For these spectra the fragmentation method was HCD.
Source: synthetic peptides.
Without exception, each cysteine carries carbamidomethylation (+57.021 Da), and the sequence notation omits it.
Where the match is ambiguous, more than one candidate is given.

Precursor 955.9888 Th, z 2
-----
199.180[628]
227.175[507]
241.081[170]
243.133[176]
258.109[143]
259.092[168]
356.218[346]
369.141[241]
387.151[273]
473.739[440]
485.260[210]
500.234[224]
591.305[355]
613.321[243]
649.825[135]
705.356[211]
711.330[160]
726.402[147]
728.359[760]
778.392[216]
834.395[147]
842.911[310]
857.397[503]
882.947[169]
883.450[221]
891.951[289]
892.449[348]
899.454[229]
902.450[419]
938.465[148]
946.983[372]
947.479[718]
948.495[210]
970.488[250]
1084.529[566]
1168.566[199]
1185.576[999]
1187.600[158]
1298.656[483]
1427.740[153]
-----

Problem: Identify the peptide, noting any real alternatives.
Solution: LLEEQLTNLEHRCQK (prob. 99%)

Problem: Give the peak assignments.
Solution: y4 591.305, y5 +H 728.359, y6 +E 857.397, y7 +L 970.488, y8 +N 1084.529, y9 +T 1185.576, y10 +L 1298.656, y10^2+ 649.825, y12^2+ +EQ 778.392, y13^2+ +E 842.911, y14^2+ +L 899.454, b2 +LL 227.175, b3 +E 356.218, b4 +E 485.260, b5 +Q 613.321, b6 +L 726.402, b14^2+ 882.947, y5-NH3 711.330, y9-NH3 1168.566, y11-NH3^2+ 705.356, y13-NH3^2+ 834.395, a2 199.180, parent-H2O^2+ 946.983, parent-NH3^2+ 947.479, EE-H2O internal 241.081, LE internal 243.133, EQ internal 258.109, EE internal 259.092, EEQ-H2O internal 369.141, EEQ internal 387.151, LEEQ internal 500.234, b14^2+ M+1 883.450

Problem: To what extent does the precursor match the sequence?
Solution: A theoretical m/z of 955.9913 puts the error at -2.6 ppm.

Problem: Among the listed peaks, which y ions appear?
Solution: y4, y5, y6, y7, y8, y9, y10, y12, y13 and y14.

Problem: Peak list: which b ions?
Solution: b2, b3, b4, b5, b6 and b14.

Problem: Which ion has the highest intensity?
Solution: The peak at m/z 1185.576 is y9: the last 9 residues (TNLEHRCQK), charge 1+.